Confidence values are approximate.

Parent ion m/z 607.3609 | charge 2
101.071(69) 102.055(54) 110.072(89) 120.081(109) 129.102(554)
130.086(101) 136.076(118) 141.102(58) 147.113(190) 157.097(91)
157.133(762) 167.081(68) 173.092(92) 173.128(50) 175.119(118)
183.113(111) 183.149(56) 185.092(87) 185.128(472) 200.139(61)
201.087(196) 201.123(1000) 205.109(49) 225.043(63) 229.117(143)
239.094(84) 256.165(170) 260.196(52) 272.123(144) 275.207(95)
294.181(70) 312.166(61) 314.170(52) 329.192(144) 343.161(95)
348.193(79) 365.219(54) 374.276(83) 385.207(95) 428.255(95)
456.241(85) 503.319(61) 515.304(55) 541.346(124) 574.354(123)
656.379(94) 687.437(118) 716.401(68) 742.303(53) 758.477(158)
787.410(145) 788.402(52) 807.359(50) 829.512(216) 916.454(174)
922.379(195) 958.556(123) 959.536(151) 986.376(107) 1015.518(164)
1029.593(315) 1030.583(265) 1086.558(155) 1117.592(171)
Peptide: AIAEAALAEVKK 99%
Modifications: none | Formula: C54H96N14O17 | Precursor mass error: -0.4 ppm | Cleavages seen: 10 of 11 | Source protein: Protein disulfide-isomerase A6 homolog (CaBP1, Q9V438) | Organism: Drosophila melanogaster | Observed mass: 1212.707 Da
Explained peaks:
101.071(69) [unassigned] 102.055(54) [immonium E] 110.072(89) [unassigned] 120.081(109) [unassigned] 129.102(554) [y1-H2O]
130.086(101) [y1-NH3] 136.076(118) [unassigned] 141.102(58) [unassigned] 147.113(190) [y1] 157.097(91) [unassigned]
157.133(762) [a2] 167.081(68) [unassigned] 173.092(92) [unassigned] 173.128(50) [unassigned] 175.119(118) [unassigned]
183.113(111) [unassigned] 183.149(56) [unassigned] 185.092(87) [unassigned] 185.128(472) [b2] 200.139(61) [unassigned]
201.087(196) [unassigned] 201.123(1000) [unassigned] 205.109(49) [unassigned] 225.043(63) [unassigned] 229.117(143) [unassigned]
239.094(84) [unassigned] 256.165(170) [b3] 260.196(52) [unassigned] 272.123(144) [int. AEA] 275.207(95) [y2]
294.181(70) [unassigned] 312.166(61) [unassigned] 314.170(52) [int. IAE] 329.192(144) [unassigned] 343.161(95) [int. AEAA]
348.193(79) [unassigned] 365.219(54) [unassigned] 374.276(83) [y3] 385.207(95) [b4] 428.255(95) [unassigned]
456.241(85) [b5] 503.319(61) [y4] 515.304(55) [y10²⁺] 541.346(124) [unassigned] 574.354(123) [y5]
656.379(94) [unassigned] 687.437(118) [y6] 716.401(68) [unassigned] 742.303(53) [unassigned] 758.477(158) [y7]
787.410(145) [unassigned] 788.402(52) [unassigned] 807.359(50) [unassigned] 829.512(216) [y8] 916.454(174) [unassigned]
922.379(195) [unassigned] 958.556(123) [y9] 959.536(151) [unassigned] 986.376(107) [unassigned] 1015.518(164) [unassigned]
1029.593(315) [y10] 1030.583(265) [unassigned] 1086.558(155) [unassigned] 1117.592(171) [unassigned]

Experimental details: The sample under study is from Drosophila melanogaster. The proteins were cleaved with trypsin. How were the spectra acquired? On Q Exactive, using HCD.